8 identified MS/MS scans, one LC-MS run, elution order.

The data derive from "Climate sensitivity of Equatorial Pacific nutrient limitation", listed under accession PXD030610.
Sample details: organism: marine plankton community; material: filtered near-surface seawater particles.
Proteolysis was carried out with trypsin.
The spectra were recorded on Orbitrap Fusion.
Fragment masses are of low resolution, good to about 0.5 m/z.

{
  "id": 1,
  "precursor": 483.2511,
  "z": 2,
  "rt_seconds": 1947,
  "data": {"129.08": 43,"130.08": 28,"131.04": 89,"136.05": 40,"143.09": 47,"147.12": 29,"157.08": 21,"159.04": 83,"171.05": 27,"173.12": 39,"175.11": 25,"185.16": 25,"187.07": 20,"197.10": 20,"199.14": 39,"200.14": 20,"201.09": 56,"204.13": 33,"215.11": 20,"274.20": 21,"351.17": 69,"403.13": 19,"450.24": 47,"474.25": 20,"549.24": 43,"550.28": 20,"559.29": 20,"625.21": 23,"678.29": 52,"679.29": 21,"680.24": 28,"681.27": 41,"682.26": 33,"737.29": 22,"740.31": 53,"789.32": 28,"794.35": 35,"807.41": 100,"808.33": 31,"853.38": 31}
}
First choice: SAEEVVFGK
Confidence in the match: 99%
Matched intensity: 50% | Backbone bonds with an ion: 7 of 8
Identified fragments: 147.12 y1 | 204.13 y2 | 351.17 y3 | 450.24 y4 | 549.24 y5 | 678.29 y6 | 807.41 y7 | 159.04 b2 | 129.08 y1-H2O | 187.07 y2-NH3 | 789.32 y7-H2O | 131.04 a2 | 474.25 precursor-H2O++ | 550.28 y5 iso1 | 679.29 y6 iso1 | 808.33 y7 iso1

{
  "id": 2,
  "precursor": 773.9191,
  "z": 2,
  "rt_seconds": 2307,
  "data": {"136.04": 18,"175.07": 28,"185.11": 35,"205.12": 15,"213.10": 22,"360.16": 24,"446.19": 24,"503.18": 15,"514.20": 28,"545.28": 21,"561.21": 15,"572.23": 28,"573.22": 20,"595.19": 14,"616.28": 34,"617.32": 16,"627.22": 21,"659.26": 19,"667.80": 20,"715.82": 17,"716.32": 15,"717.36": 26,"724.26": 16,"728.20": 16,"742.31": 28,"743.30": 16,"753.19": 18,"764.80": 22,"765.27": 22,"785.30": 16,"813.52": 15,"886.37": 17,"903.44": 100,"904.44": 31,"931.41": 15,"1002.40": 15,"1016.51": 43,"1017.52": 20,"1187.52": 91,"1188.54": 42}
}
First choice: VLM[Oxidation]GNLEGTAVTAVR
Confidence in the match: 99%
Matched intensity: 71% | Backbone bonds with an ion: 10 of 14
Identified fragments: 175.07 y1 | 446.19 y4 | 545.28 y5 | 616.28 y6 | 717.36 y7 | 903.44 y9 | 1016.51 y10 | 1187.52 y12 | 667.80 y13++ | 724.26 y14++ | 213.10 b2 | 360.16 b3 | 931.41 b9 | 1002.40 b10 | 886.37 y9-NH3 | 514.20 b5-NH3 | 627.22 b6-NH3 | 185.11 a2 | 503.18 a5 | 764.80 precursor-H2O++ | 617.32 y6 iso1 | 904.44 y9 iso1 | 1017.52 y10 iso1 | 1188.54 y12 iso1

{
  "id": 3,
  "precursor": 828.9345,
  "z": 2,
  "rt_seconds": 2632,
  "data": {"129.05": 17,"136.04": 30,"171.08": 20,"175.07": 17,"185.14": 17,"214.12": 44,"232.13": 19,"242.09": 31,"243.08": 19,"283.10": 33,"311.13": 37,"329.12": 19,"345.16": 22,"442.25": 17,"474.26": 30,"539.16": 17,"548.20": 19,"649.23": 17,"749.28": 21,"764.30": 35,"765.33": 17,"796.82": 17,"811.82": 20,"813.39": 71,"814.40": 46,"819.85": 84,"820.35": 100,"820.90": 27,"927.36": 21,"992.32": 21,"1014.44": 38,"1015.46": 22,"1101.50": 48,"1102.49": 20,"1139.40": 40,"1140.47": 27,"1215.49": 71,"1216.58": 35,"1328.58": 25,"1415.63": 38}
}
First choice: QLSINSSNPELEIGR
Confidence in the match: 99%
Matched intensity: 62% | Backbone bonds with an ion: 11 of 14
Identified fragments: 175.07 y1 | 232.13 y2 | 345.16 y3 | 474.26 y4 | 813.39 y7 | 927.36 y8 | 1014.44 y9 | 1101.50 y10 | 1215.49 y11 | 1328.58 y12 | 1415.63 y13 | 242.09 b2 | 329.12 b3 | 442.25 b4 | 311.13 b3-H2O | 539.16 b5-NH3 | 214.12 a2 | 820.35 precursor-H2O++ | 814.40 y7 iso1 | 1015.46 y9 iso1 | 1102.49 y10 iso1 | 1216.58 y11 iso1

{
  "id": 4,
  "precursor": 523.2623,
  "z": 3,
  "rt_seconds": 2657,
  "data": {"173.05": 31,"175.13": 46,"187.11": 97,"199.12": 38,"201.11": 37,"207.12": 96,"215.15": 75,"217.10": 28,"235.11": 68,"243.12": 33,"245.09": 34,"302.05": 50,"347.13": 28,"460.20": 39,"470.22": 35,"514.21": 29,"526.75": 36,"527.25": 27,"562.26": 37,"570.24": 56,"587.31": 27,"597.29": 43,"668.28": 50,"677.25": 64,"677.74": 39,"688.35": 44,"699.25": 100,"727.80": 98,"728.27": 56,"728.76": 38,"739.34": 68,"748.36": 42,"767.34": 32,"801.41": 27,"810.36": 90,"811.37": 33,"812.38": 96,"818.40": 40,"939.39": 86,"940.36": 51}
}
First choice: ITDDALEAAAHLGDR
Confidence in the match: 99%
Matched intensity: 50% | Backbone bonds with an ion: 12 of 14
Identified fragments: 175.13 y1 | 347.13 y3 | 460.20 y4 | 597.29 y5 | 668.28 y6 | 739.34 y7 | 810.36 y8 | 939.39 y9 | 470.22 y9++ | 526.75 y10++ | 562.26 y11++ | 677.25 y13++ | 727.80 y14++ | 215.15 b2 | 187.11 a2 | 302.05 a3 | 811.37 y8 iso1 | 940.36 y9 iso1

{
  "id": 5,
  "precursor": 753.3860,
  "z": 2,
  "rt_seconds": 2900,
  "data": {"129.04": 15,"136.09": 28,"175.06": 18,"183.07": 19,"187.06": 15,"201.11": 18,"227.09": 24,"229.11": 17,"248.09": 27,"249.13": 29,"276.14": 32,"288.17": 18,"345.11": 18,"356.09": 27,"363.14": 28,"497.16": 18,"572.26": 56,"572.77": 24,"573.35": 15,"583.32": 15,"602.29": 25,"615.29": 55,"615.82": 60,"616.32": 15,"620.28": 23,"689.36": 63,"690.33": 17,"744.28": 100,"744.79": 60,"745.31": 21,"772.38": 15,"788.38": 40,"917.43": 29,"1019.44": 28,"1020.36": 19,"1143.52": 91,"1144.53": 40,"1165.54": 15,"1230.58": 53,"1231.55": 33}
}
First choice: QFSPEEVSSQVLR
Confidence in the match: 99%
Matched intensity: 58% | Backbone bonds with an ion: 8 of 12
Identified fragments: 175.06 y1 | 288.17 y2 | 602.29 y5 | 689.36 y6 | 788.38 y7 | 917.43 y8 | 1143.52 y10 | 572.77 y10++ | 1230.58 y11 | 615.82 y11++ | 276.14 b2 | 363.14 b3 | 497.16 y4-H2O | 345.11 b3-H2O | 248.09 a2 | 744.28 precursor-H2O++ | 690.33 y6 iso1 | 1144.53 y10 iso1 | 1231.55 y11 iso1

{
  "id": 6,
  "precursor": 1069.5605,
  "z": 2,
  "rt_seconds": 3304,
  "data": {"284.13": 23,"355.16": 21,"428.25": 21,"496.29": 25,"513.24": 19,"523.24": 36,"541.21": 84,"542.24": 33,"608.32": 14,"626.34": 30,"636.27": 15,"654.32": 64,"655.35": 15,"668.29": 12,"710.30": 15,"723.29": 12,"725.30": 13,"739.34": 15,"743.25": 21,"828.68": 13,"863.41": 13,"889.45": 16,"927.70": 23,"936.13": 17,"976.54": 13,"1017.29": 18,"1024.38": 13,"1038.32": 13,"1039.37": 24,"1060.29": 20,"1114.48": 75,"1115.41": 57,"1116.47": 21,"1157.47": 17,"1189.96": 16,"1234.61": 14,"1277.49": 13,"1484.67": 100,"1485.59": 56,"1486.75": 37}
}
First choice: LIGAGELPSSVPYDASSLYAK
Confidence in the match: 90%
Matched intensity: 67% | Backbone bonds with an ion: 8 of 20
Identified fragments: 668.29 y6 | 739.34 y7 | 1017.29 y9 | 1114.48 y10 | 1484.67 y14 | 284.13 b3 | 355.16 b4 | 541.21 b6 | 654.32 b7 | 1024.38 b11 | 523.24 b6-H2O | 636.27 b7-H2O | 513.24 a6 | 626.34 a7 | 723.29 a8 | 1060.29 precursor-H2O++ | 542.24 b6 iso1 | 655.35 b7 iso1 | 1115.41 y10 iso1 | 1485.59 y14 iso1

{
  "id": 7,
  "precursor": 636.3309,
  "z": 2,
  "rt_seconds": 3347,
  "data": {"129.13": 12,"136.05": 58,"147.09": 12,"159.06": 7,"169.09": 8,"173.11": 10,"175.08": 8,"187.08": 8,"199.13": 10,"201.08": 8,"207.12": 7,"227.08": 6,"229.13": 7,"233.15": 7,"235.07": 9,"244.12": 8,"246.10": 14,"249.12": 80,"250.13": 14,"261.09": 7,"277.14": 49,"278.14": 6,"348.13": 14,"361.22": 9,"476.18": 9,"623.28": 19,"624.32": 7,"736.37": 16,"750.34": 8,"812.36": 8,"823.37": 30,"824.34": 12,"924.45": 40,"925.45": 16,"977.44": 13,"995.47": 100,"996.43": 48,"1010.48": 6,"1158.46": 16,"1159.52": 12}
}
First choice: LYATSLFDDVK
Confidence in the match: 99%
Matched intensity: 80% | Backbone bonds with an ion: 10 of 10
Identified fragments: 147.09 y1 | 246.10 y2 | 361.22 y3 | 476.18 y4 | 623.28 y5 | 736.37 y6 | 823.37 y7 | 924.45 y8 | 995.47 y9 | 1158.46 y10 | 277.14 b2 | 348.13 b3 | 129.13 y1-H2O | 229.13 y2-NH3 | 977.44 y9-H2O | 249.12 a2 | 136.05 imm(Y) | 624.32 y5 iso1 | 824.34 y7 iso1 | 925.45 y8 iso1 | 996.43 y9 iso1 | 1159.52 y10 iso1

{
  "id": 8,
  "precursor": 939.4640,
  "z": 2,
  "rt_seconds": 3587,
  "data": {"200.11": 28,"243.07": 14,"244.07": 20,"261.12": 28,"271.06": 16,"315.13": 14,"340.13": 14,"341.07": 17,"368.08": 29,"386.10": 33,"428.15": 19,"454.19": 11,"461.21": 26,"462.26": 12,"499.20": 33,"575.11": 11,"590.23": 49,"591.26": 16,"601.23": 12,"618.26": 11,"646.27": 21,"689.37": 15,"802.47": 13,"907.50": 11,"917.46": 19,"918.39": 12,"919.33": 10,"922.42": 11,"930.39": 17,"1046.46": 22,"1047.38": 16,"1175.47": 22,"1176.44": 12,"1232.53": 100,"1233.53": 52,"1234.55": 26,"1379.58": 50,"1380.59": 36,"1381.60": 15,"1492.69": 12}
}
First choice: AAGADLFGEEDLVESINK
Confidence in the match: 99%
Matched intensity: 80% | Backbone bonds with an ion: 13 of 17
Identified fragments: 261.12 y2 | 461.21 y4 | 590.23 y5 | 689.37 y6 | 802.47 y7 | 917.46 y8 | 1046.46 y9 | 1175.47 y10 | 1232.53 y11 | 1379.58 y12 | 1492.69 y13 | 200.11 b3 | 271.06 b4 | 386.10 b5 | 499.20 b6 | 646.27 b7 | 244.07 y2-NH3 | 368.08 b5-H2O | 618.26 a7 | 243.07 a4 or y2-H2O | 930.39 precursor-H2O++ | 591.26 y5 iso1 | 918.39 y8 iso1 | 1047.38 y9 iso1 | 1176.44 y10 iso1 | 1233.53 y11 iso1 | 1380.59 y12 iso1